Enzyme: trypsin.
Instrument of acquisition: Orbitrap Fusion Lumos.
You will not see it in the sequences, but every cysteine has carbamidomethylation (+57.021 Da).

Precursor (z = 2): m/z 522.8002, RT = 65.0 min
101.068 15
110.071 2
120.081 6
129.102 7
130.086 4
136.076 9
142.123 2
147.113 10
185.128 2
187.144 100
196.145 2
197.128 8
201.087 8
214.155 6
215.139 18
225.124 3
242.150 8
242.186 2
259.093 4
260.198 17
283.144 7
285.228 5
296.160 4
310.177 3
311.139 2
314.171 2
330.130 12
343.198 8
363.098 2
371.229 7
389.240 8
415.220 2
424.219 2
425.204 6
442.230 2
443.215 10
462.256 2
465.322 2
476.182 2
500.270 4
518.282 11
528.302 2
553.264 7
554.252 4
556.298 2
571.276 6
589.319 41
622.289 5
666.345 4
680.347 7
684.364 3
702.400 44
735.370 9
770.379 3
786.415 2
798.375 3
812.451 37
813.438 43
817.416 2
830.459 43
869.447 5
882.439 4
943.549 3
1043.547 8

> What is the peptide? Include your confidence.
  TLQIAEELK (confident, 99%)

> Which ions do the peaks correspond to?
y1 147.113 | y2 260.198 | y3 389.240 | y4 518.282 | y5 589.319 | y6 702.400 | y7 830.459 | y8 943.549 | b2 215.139 | b3 343.198 | y1-H2O 129.102 | y1-NH3 130.086 | y2-H2O 242.186 | y3-H2O 371.229 | y4-H2O 500.270 | y7-H2O 812.451 | y7-NH3 813.438 | b2-H2O 197.128 | a2 187.144 | int. IA 185.128 | int. AE 201.087 | int. LQ-CO 214.155 | int. LQ 242.150 | int. EE 259.093 | int. IAE-H2O 296.160 | int. IAE 314.171 | int. AEE 330.130 | int. QIAE 442.230 | int. IAEE 443.215

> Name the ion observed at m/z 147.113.
m/z 147.113 is identified as y1, representing the last residue (K), charge 1+.

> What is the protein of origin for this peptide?
Uncharacterized protein (g.25278, A0A1B6GQI8, Cuerna arida), residues 501 to 509; it is shared, with other genes numbering 2.